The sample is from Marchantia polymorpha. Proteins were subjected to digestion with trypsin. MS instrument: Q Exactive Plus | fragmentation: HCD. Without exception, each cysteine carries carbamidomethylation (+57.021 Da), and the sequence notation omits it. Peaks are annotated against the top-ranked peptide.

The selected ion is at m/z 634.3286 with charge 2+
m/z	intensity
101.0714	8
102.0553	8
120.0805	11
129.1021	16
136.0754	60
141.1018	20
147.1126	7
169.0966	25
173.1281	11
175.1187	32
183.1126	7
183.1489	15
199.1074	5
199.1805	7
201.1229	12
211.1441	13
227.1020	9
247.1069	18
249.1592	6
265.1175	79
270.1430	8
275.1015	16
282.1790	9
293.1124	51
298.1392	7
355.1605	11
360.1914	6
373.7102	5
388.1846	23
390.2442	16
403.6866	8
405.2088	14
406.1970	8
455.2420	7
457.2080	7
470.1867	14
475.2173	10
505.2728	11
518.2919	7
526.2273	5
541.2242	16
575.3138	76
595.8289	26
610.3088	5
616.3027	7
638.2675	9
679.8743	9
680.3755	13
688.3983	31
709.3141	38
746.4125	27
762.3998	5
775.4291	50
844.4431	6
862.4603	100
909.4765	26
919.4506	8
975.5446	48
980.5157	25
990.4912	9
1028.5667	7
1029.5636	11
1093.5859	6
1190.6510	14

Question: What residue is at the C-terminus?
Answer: R = arginine.

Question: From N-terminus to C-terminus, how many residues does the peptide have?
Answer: It has 11 residues.

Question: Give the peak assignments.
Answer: 175.1187 y1 | 405.2088 y3 | 518.2919 y4 | 575.3138 y5 | 688.3983 y6 | 775.4291 y7 | 862.4603 y8 | 975.5446 y9 | 293.1124 b2 | 406.1970 b3 | 844.4431 y8-H2O | 275.1015 b2-H2O | 388.1846 b3-H2O | 475.2173 b4-H2O | 102.0553 a1 | 265.1175 a2 | 173.1281 LS-CO internal | 183.1126 LS-H2O internal | 201.1229 LS internal | 136.0754 imm(Y)

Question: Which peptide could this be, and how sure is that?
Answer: EYLSSIGLTER (almost certain)
Likely also present: APEQDPAPLAYLQDSKR [z=3] - 169.0966 b2 | 298.1392 b3 | 390.2442 y3 | 505.2728 y4 | 541.2242 b5 | 709.3141 b7 | 746.4125 y6 | 909.4765 y7 | 919.4506 b9 | 980.5157 y8 | 990.4912 b10 | 1190.6510 y10